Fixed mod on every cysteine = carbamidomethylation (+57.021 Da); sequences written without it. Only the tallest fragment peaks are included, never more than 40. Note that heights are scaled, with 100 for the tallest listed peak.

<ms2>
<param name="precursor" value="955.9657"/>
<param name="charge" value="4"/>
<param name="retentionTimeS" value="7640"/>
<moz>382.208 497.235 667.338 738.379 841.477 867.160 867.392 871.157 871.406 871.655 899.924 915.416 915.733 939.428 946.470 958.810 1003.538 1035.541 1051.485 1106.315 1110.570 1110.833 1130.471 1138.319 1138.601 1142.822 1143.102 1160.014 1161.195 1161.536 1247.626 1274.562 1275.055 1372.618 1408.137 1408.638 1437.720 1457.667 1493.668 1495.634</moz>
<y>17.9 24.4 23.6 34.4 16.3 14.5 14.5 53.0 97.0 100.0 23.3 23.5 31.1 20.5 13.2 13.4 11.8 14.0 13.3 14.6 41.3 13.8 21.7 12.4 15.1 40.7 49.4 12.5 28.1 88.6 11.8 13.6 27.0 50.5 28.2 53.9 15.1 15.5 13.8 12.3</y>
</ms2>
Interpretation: ILIPGINDAVAPVTEEECKLYDHIDFNMEEFAK
Reliability: 60%
Next best: anything else (40%)
Annotated peaks:
y9 1130.471
y12 1495.634
y20 2+ 1274.562
y22 2+ 1372.618
y22 3+ 915.416
y23 2+ 1408.137
y24 2+ 1457.667
y30 3+ 1161.195
y30 4+ 871.157
y30 4+ isotope 871.406
y30 4+ 2nd isotope 871.655
y30 3+ isotope 1161.536
y20 2+ isotope 1275.055
y23 2+ isotope 1408.638

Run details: Material from Cricetulus griseus was analysed. Experimental condition: strain: CHO-K1 (monoclonal antibody producing); material: cells; medium: SFM-II; treatment: 37 °C (no shift). The proteins were cleaved with trypsin. For these measurements the instrument was Orbitrap Eclipse and fragmentation was done by HCD.